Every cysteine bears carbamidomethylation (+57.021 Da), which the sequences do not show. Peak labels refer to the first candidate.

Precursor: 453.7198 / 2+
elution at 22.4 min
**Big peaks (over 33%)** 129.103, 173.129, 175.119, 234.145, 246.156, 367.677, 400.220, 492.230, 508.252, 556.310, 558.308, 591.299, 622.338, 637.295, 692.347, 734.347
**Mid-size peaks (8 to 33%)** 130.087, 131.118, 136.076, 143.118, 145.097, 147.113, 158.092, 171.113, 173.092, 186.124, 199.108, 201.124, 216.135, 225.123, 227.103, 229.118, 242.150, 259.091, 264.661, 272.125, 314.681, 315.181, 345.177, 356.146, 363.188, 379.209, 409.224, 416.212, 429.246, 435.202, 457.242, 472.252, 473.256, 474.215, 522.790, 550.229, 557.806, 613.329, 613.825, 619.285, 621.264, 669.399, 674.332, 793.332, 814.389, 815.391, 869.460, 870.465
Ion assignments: a2 (145.10), y1-NH3 (158.09), b2 (173.09), y1 (175.12), a3 (242.15), internal PEE (356.15), y6 2+ (367.68), y3 (379.21), y4 (508.25), y5-H2O (619.29), y5 (637.30), y6 (734.35)
Interpretation: ATPEEFGR, confident
PTMs: none
Elemental formula: C39H59N11O14
Monoisotopic mass: 905.4243 Da
Error: +0.8 ppm
Bonds covered: 5 of 7
Precursor neutral mass: 905.425 Da
Order taken from the database: A1-T2, F6-G7

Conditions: The sample was sourced from Moorella thermoacetica ATCC 39073. The sample: strain: ATCC 39073. Enzymatic digestion was performed using trypsin. Instrument: Orbitrap Fusion Lumos, HCD.